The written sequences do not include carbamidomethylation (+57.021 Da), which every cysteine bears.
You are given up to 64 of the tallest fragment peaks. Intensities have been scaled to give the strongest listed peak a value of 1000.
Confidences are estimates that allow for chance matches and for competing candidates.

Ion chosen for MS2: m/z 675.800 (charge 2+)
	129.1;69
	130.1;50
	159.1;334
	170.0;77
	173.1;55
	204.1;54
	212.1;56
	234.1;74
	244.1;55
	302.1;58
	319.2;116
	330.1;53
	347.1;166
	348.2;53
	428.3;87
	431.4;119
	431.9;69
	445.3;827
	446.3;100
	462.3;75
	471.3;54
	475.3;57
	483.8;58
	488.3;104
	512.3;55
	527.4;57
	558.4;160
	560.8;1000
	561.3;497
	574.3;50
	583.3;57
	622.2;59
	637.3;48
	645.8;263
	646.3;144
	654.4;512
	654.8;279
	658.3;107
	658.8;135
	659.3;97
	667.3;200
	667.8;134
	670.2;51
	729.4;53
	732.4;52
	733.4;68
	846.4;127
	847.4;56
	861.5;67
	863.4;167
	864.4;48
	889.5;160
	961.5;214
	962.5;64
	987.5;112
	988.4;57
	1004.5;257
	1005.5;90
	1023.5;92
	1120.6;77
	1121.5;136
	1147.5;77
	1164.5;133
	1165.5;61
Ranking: none found
Neutral mass: 1349.585 Da

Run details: The sample was obtained from Homo sapiens. The proteins had been digested by trypsin. Measured on Orbitrap Fusion Lumos (HCD). MS2 resolution: low (0.5 m/z tolerance).